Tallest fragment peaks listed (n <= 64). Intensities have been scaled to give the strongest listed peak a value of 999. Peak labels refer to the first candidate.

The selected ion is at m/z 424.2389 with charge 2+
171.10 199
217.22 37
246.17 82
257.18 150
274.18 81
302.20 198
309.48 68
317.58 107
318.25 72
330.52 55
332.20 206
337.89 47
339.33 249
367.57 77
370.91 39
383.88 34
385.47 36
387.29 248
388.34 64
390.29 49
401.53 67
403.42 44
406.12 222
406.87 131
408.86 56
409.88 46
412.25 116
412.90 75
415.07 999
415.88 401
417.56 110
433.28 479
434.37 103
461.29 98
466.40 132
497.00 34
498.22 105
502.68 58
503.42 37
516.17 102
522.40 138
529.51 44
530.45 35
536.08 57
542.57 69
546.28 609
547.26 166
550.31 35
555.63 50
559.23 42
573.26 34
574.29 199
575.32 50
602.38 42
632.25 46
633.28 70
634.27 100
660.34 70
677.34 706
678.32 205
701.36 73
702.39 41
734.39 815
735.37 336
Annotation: 171.10 b2+ | 257.18 y2-H2O+ | 274.18 a3+ | 302.20 b3+ | 332.20 y3+ | 339.33 y6++ | 415.07 precursor-H2O++ | 433.28 y4+ | 434.37 y4+ isotope | 498.22 b5-H2O+ | 516.17 b5+ | 546.28 y5+ | 547.26 y5+ isotope | 573.26 b6+ | 660.34 y6-NH3+ | 677.34 y6+ | 678.32 y6+ isotope | 701.36 b7+ | 702.39 b7+ isotope | 734.39 y7+ | 735.37 y7+ isotope
Interpretation: IGMITGQK, near certain
Mods: none
Formula: C36H66N10O11S
Error: -0.1 ppm
Matched intensity: 62%
Cleavages seen: 7 of 7
Observed mass: 846.463 Da

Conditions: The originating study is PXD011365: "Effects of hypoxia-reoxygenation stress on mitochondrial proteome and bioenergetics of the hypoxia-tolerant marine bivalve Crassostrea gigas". In terms of species, the sample is from Magallana gigas. Sample conditions: material: gill mitochondria; extract: phosphoprotein-enriched mitochondrial proteins. Proteins were subjected to digestion with trypsin. Fragment masses are of low resolution, good to about 0.5 m/z.